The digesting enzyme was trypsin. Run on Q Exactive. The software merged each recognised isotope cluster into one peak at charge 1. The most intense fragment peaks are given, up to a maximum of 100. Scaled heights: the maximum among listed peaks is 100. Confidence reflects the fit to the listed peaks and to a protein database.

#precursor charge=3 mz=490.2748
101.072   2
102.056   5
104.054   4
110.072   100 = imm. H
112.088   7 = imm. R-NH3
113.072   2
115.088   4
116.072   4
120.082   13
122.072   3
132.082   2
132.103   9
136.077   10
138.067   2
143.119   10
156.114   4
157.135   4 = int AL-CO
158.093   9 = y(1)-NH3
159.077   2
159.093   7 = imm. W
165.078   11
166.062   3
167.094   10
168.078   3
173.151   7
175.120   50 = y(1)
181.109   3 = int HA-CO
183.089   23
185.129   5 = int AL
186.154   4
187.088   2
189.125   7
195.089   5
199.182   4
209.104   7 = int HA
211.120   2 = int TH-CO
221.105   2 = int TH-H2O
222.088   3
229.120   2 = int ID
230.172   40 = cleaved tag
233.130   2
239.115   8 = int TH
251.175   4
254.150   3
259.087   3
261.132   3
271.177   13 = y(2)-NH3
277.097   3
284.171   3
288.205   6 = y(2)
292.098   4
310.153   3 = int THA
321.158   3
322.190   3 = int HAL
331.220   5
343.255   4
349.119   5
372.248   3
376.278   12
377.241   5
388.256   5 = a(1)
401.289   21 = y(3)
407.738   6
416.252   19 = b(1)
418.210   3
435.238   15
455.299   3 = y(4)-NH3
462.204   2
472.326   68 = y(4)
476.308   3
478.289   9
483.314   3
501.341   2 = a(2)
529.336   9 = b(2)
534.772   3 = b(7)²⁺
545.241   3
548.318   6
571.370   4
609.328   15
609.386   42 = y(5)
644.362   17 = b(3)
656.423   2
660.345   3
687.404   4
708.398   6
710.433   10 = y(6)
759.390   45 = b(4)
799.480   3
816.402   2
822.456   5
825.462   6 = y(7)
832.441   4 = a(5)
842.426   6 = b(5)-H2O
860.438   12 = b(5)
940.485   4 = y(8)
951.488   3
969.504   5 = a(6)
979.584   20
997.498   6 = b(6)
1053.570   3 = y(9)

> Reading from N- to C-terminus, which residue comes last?
Arginine, i.e. R.

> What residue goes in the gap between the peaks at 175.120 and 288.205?
The residue matching the gap of 113.085 is leucine or isoleucine (L/I), residue mass 113.084.

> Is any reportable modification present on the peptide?
Yes, list a TMT 6/10/11-plex tag on the N-terminus.

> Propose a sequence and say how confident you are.
1. (tmt)-WIDDTHALIR: 99%

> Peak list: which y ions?
y1, y2, y3, y4, y5, y6, y7, y8 and y9.